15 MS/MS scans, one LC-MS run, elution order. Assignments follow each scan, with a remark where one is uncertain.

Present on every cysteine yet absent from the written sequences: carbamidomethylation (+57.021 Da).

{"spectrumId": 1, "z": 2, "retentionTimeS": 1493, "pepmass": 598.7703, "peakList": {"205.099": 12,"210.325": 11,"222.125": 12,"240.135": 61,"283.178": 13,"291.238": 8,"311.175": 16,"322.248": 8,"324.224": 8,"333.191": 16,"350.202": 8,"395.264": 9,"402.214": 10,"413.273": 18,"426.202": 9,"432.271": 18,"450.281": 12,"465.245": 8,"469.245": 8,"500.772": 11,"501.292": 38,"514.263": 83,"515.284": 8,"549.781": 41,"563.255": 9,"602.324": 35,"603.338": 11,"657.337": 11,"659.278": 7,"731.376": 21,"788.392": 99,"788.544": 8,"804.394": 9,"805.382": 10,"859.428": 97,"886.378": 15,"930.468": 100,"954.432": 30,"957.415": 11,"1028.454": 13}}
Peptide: APAAGESLS[Phospho]GTR [likely]; else APAAGES[Phospho]LSGTR [unlikely]
Same sequence; the site is what is uncertain.
What each peak is for the first candidate: b3-H2O at 222.125, b3 at 240.135, a4 at 283.178, b4 at 311.175, y3 at 333.191, y4-H3PO4 at 402.214, int PAAGE at 426.202, y11-H3PO4^2+ at 514.263, prec-H3PO4^2+ at 549.781, y11^2+ at 563.255, y6-H3PO4 at 602.324, y7-H3PO4 at 731.376, y8-H3PO4 at 788.392, y9-H3PO4 at 859.428, y8 at 886.378, y10-H3PO4 at 930.468, y9 at 957.415, y10 at 1028.454

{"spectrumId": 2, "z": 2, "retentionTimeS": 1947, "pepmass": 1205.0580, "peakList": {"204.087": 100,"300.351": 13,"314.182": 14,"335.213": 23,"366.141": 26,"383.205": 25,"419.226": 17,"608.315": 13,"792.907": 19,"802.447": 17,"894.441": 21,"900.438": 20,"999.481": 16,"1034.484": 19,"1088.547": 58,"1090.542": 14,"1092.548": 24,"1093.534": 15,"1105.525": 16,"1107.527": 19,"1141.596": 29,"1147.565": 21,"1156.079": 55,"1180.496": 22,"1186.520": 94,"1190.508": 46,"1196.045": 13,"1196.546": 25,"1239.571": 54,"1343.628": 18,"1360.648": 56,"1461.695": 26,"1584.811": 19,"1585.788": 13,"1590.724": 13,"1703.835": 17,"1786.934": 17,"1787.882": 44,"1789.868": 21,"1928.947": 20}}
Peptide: GQKS[Phospho]PGALETPSAAGSQGNTASQGK [probable]
What each peak is: b3 at 314.182, b4-H3PO4 at 383.205, y4 at 419.226, b7-H3PO4 at 608.315, y22-H3PO4^2+ at 999.481, y11 at 1034.484, y12 at 1105.525, prec-H3PO4^2+ at 1156.079, prec-H2O^2+ at 1196.045, prec-NH3^2+ at 1196.546, y15-NH3 at 1343.628, y15 at 1360.648, y16 at 1461.695, y17 at 1590.724, y18 at 1703.835, y21 at 1928.947

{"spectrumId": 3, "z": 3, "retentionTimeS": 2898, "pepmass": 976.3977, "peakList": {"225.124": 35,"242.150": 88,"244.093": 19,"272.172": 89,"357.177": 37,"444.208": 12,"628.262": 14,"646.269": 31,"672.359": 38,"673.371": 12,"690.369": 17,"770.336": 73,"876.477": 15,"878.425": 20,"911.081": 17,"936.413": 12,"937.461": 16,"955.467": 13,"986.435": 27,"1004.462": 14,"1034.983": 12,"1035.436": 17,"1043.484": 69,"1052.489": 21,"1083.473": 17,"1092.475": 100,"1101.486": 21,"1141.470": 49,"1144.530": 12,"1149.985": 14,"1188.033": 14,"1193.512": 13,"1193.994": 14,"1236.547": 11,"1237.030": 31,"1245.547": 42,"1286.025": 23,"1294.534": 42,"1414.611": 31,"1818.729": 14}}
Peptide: LQDSSDPDTGSEEEGSSRLS[Phospho]PPHS[Phospho]PR [likely]; else LQDSSDPDTGSEEEGSS[Phospho]RLSPPHS[Phospho]PR [unlikely]; else LQDSSDPDTGSEEEGS[Phospho]SRLSPPHS[Phospho]PR [unlikely]; else LQDSSDPDTGS[Phospho]EEEGSSRLSPPHS[Phospho]PR [unlikely]
Same sequence; the site is what is uncertain.
What each peak is for the first candidate: b2-NH3 at 225.124, b2 at 242.150, int QD at 244.093, y2 at 272.172, b3 at 357.177, b4 at 444.208, b6-H2O at 628.262, b6 at 646.269, y6-H3PO4 at 672.359, y6 at 770.336, y18-H3PO4^2+ at 986.435, y20-H3PO4^2+ at 1092.475, y20^2+ at 1141.470, y21-H3PO4^2+ at 1149.985, y22-H3PO4^2+ at 1193.512, y23-H3PO4^2+ at 1237.030, y24-H3PO4^2+ at 1294.534

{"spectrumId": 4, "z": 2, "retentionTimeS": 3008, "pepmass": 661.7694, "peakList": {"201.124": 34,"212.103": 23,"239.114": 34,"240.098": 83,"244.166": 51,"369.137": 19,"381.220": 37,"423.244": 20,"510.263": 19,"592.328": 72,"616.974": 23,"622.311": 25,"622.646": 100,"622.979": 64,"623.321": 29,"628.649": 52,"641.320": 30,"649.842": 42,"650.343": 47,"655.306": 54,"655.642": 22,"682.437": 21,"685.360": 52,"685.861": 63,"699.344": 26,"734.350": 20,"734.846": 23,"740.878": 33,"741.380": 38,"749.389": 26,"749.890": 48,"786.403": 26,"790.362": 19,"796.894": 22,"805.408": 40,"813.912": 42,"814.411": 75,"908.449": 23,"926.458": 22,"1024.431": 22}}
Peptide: TVS[Phospho]ASS[Phospho]TGDLPK [unlikely]; else TVS[Phospho]AS[Phospho]STGDLPK [unlikely]; else TVS[Phospho]ASST[Phospho]GDLPK [unlikely]
Same sequence; the site is what is uncertain.
What each peak is for the first candidate: b2 at 201.124, y2 at 244.166, y8-H3PO4 at 786.403, y10-H3PO4 at 1024.431

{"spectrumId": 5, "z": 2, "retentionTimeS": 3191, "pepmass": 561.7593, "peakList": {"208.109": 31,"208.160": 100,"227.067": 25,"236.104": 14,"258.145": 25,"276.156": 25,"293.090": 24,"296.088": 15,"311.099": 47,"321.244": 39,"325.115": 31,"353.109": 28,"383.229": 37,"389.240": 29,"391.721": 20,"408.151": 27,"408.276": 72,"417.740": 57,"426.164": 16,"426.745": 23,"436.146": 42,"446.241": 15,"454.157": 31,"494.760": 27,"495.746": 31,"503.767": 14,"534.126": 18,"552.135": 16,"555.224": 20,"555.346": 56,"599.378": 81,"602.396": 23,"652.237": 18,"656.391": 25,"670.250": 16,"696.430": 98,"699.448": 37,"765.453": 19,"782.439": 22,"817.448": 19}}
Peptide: DGSS[Phospho]PPLLEK [confident]
What each peak is: y2-H2O at 258.145, y2 at 276.156, y7-H3PO4^2+ at 383.229, y3 at 389.240, b5-H3PO4 at 426.164, y8-H3PO4^2+ at 426.745, y5 at 599.378, y6 at 696.430, y7-H3PO4 at 765.453

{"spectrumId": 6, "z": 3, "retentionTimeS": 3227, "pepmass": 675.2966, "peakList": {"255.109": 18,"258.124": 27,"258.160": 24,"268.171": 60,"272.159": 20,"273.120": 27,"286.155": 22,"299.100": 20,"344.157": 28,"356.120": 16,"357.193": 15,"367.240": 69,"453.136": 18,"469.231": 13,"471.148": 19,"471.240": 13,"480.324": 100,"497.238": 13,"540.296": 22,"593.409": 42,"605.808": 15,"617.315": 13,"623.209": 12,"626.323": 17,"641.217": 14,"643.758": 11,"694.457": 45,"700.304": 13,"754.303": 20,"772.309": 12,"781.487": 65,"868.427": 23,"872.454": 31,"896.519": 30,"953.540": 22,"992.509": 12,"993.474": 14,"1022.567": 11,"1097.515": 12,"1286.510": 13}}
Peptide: GSQAWVLSCS[Phospho]PSSQGQHK [possible]
What each peak is: b3-H2O at 255.109, b3 at 273.120, b4 at 344.157, y9-H3PO4^2+ at 469.231, y8 at 868.427

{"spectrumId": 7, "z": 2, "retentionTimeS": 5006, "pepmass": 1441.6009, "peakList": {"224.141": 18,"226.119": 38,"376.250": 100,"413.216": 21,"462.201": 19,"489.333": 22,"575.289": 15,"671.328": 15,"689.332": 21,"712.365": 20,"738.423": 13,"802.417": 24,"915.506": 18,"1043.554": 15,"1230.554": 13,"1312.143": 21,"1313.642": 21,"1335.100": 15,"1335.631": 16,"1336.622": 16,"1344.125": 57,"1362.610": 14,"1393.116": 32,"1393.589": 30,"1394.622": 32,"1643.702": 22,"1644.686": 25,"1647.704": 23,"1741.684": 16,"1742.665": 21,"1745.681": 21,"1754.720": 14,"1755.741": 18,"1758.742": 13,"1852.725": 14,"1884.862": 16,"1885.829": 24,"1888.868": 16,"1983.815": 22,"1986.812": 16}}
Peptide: VQSGM[Oxidation]GLILQGYES[Phospho]GS[Phospho]EEEGEIHEK [possible]; else VQSGM[Oxidation]GLILQGY[Phospho]ESGS[Phospho]EEEGEIHEK [unlikely]; else VQSGM[Oxidation]GLILQGY[Phospho]ES[Phospho]GSEEEGEIHEK [unlikely]
Same sequence; the site is what is uncertain.
What each peak is for the first candidate: y3 at 413.216, b7-H2O at 671.328, b7 at 689.332, y6 at 712.365, b8-CH4SO at 738.423, b8 at 802.417, b9 at 915.506, b10 at 1043.554

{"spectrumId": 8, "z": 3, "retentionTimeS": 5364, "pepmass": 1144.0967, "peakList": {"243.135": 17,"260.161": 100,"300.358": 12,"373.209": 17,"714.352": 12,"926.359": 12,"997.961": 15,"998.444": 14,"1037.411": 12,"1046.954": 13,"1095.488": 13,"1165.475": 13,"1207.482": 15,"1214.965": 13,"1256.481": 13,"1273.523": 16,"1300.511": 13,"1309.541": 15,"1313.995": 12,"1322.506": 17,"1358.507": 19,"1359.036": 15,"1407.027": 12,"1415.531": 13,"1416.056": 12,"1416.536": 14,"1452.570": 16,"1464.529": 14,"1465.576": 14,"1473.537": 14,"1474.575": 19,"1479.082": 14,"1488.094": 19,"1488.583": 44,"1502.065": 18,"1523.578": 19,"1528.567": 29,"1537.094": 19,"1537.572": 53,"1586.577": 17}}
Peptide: DDGDEEGLLTHS[Phospho]EEELEHS[Phospho]QDTDADDGALQ [unlikely]; else DDGDEEGLLT[Phospho]HSEEELEHS[Phospho]QDTDADDGALQ [unlikely]; else DDGDEEGLLT[Phospho]HS[Phospho]EEELEHSQDTDADDGALQ [unlikely]; else DDGDEEGLLTHS[Phospho]EEELEHSQDT[Phospho]DADDGALQ [unlikely]
Same sequence; the site is what is uncertain.
What each peak is for the first candidate: y2-NH3 at 243.135, y22^2+ at 1300.511, b22^2+ at 1313.995, b24^2+ at 1407.027, b25^2+ at 1464.529, b28-H3PO4^2+ at 1537.094

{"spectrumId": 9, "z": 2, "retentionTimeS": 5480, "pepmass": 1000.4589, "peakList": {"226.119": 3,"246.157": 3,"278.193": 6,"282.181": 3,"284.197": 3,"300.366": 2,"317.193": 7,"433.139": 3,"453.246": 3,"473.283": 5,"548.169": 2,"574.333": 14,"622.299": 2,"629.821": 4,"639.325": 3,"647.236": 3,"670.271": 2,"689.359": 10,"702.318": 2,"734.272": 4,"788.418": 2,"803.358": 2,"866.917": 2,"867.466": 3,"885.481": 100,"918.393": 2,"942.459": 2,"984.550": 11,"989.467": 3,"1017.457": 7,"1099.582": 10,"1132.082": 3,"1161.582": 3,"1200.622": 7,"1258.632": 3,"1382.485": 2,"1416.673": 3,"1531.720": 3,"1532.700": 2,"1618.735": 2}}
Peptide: GLLSDS[Phospho]M[Oxidation]TDVPVDTGVAAR [likely]; else GLLS[Phospho]DSM[Oxidation]TDVPVDTGVAAR [unlikely]
Same sequence; the site is what is uncertain.
What each peak is for the first candidate: y2 at 246.157, b3 at 284.197, y3 at 317.193, y5 at 473.283, y6 at 574.333, y7 at 689.359, b7-H3PO4 at 702.318, b8-H3PO4 at 803.358, y9-H2O at 867.466, y9 at 885.481, b9-H3PO4 at 918.393, y10 at 984.550, b10-H3PO4 at 1017.457, y11 at 1099.582, y12 at 1200.622, y14-H3PO4 at 1416.673, y15-H3PO4 at 1531.720, y16-H3PO4 at 1618.735

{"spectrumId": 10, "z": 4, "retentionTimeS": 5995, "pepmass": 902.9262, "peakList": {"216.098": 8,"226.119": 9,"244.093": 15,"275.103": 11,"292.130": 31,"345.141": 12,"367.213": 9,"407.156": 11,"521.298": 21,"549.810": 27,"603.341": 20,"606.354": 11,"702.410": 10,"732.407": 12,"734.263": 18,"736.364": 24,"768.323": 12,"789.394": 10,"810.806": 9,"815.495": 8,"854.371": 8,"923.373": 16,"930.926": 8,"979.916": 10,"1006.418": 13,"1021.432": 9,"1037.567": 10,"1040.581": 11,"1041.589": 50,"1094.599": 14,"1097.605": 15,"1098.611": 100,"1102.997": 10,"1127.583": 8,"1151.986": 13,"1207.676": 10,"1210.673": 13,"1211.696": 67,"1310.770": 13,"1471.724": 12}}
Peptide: YQDEDTPPQEHIS[Phospho]PQITNEVIGPELVHVSEK [possible]; else YQDEDT[Phospho]PPQEHISPQITNEVIGPELVHVSEK [possible]
Same sequence; the site is what is uncertain.
What each peak is for the first candidate: b2-NH3 at 275.103, b2 at 292.130, int TNE at 345.141, b3 at 407.156, b6-H2O at 734.263, b13^2+ at 810.806, b15^2+ at 923.373, b16-H3PO4^2+ at 930.926, b16^2+ at 979.916, b17-H2O^2+ at 1021.432, y9 at 1037.567, y10 at 1094.599, b19-H3PO4^2+ at 1102.997, b19^2+ at 1151.986, y11 at 1207.676

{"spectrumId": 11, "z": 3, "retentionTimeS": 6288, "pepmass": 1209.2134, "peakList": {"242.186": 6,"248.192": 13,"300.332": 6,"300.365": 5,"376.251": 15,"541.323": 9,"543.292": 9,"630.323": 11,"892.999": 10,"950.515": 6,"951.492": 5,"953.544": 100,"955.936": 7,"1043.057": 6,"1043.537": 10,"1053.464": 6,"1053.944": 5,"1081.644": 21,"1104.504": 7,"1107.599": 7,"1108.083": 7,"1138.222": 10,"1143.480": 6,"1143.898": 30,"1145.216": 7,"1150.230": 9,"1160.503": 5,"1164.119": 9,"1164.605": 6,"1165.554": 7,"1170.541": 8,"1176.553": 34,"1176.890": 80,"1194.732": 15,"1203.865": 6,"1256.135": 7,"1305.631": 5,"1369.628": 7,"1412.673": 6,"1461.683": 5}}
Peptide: IS[Phospho]ENYSDKS[Phospho]DIENADESSSSILKPLISPAAER [possible]; else ISENYS[Phospho]DKS[Phospho]DIENADESSSSILKPLISPAAER [unlikely]; else IS[Phospho]ENYS[Phospho]DKSDIENADESSSSILKPLISPAAER [unlikely]; else ISENY[Phospho]SDKS[Phospho]DIENADESSSSILKPLISPAAER [unlikely]
Same sequence; the site is what is uncertain.
What each peak is for the first candidate: int LK at 242.186, y10^2+ at 541.323, y5 at 543.292, y6 at 630.323, y17^2+ at 892.999, y18^2+ at 950.515, y9 at 953.544, y20^2+ at 1043.057, y10 at 1081.644, y22^2+ at 1164.119, prec-H3PO4^3+ at 1176.553, prec-H3PO4^3+ isotope at 1176.890, y11 at 1194.732, y24-H3PO4^2+ at 1256.135, y27-NH3^2+ at 1461.683

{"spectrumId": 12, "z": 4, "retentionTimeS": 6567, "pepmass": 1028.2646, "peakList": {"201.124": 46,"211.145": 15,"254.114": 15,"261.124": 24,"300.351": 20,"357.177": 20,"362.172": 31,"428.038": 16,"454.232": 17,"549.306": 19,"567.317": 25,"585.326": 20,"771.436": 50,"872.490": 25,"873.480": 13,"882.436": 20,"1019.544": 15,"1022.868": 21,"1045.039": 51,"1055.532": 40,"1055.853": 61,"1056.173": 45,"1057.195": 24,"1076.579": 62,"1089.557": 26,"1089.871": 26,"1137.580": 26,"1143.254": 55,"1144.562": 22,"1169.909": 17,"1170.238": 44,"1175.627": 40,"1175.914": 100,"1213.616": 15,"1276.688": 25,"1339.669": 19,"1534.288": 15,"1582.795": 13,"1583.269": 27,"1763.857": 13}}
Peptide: TVSSPIPYTPS[Phospho]PSSSRPISPGLSYASHTVGFTPPTSLTR [unlikely]; else TVSSPIPYTPSPSSSRPIS[Phospho]PGLSYASHTVGFTPPTSLTR [unlikely]; else TVSSPIPYT[Phospho]PSPSSSRPISPGLSYASHTVGFTPPTSLTR [unlikely]; else TVSSPIPYTPSPS[Phospho]SSRPISPGLSYASHTVGFTPPTSLTR [unlikely]
Same sequence; the site is what is uncertain.
What each peak is for the first candidate: b2 at 201.124, int PI at 211.145, int PY at 261.124, b4-H2O at 357.177, int PYT at 362.172, b5-H2O at 454.232, b6-H2O at 567.317, b6 at 585.326, y7 at 771.436, y8 at 872.490, y9 at 1019.544, y20^2+ at 1045.039, y30^3+ at 1055.532, y10 at 1076.579, y11 at 1175.627, y33^3+ at 1175.914, y34^3+ at 1213.616, y12 at 1276.688, y30^2+ at 1582.795

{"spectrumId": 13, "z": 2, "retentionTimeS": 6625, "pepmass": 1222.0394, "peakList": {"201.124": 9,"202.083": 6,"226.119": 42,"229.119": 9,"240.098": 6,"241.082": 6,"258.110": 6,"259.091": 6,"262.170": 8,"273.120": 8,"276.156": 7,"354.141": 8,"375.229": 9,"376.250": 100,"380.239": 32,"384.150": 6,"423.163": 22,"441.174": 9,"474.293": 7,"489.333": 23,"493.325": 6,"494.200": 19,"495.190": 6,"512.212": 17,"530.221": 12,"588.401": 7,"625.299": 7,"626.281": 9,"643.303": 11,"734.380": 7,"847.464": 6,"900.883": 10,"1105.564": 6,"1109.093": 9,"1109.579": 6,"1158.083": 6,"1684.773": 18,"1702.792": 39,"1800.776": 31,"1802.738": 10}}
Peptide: EQNSALPTSS[Phospho]QDEELMEVVEK [possible]; else EQNSALPTS[Phospho]SQDEELMEVVEK [unlikely]; else EQNSALPT[Phospho]SSQDEELMEVVEK [unlikely]
Same sequence; the site is what is uncertain.
What each peak is for the first candidate: b2-H2O at 240.098, b2-NH3 at 241.082, b2 at 258.110, int NSA at 273.120, y2 at 276.156, b3-H2O at 354.141, y3 at 375.229, b4-H2O at 441.174, y4 at 474.293, b5-H2O at 512.212, b5 at 530.221, b6-H2O at 625.299, b6-NH3 at 626.281, b6 at 643.303, y6 at 734.380, y7 at 847.464, y15^2+ at 900.883, y9 at 1105.564, y15-H3PO4 at 1702.792, y15 at 1800.776

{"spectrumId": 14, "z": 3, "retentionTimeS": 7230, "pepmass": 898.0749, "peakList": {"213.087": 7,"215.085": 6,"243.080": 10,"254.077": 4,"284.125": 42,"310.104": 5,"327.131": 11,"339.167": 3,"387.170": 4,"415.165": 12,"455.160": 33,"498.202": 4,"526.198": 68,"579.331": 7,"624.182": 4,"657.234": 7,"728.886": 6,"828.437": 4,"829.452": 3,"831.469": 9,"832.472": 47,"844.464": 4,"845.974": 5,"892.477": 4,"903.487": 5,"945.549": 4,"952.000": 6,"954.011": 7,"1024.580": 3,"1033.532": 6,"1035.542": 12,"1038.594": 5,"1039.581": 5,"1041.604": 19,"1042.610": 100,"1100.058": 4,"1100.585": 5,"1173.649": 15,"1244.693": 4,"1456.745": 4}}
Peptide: DSS[Phospho]QEYTDSTGIDLHEFLVNTLK [unlikely]; else DSSQEYTDSTGIDLHEFLVNT[Phospho]LK [unlikely]; else DS[Phospho]SQEYTDSTGIDLHEFLVNTLK [unlikely]
Same sequence; the site is what is uncertain.
What each peak is for the first candidate: y16-H2O^2+ at 892.477, y8-H2O at 945.549, y17^2+ at 952.000, y18^2+ at 1033.532

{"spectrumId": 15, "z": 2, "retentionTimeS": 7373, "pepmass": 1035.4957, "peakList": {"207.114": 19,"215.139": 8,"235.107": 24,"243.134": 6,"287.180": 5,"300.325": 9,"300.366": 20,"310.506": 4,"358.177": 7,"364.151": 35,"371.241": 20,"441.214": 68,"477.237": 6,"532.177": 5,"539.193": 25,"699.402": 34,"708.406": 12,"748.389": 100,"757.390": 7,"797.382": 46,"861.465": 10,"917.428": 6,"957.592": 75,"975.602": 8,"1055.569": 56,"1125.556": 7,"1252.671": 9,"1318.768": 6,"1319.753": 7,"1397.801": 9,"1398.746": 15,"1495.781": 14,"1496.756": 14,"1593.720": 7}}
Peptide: SFELPPYT[Phospho]PPPILS[Phospho]PVR [probable]
What each peak is: a2 at 207.114, int EL-CO at 215.139, b2 at 235.107, int EL at 243.134, int PPY at 358.177, b3 at 364.151, y3 at 371.241, b4 at 477.237, int PPYT[Phospho] at 539.193, y13-H3PO4^2+ at 748.389, y13^2+ at 797.382, y7 at 861.465, b8-H3PO4 at 917.428, y9-H3PO4 at 957.592, y9 at 1055.569, y12-H3PO4 at 1398.746, y13-H3PO4 at 1495.781

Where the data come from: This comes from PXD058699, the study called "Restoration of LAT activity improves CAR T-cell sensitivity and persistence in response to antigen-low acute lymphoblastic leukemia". Organism of origin: Homo sapiens. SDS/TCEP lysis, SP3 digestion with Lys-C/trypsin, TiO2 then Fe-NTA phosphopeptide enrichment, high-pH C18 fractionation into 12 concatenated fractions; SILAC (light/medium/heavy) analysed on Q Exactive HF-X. Recorded for this sample: strain: Jurkat (CD22BBz CAR clone) co-incubated with NALM6; material: cells; time: 15 min co-incubation; extract: phosphopeptides (TiO2 and Fe-NTA enrichment); fraction: high pH fraction 6. Protein digestion was performed with trypsin. Fragmentation by HCD; spectra measured on Q Exactive HF-X.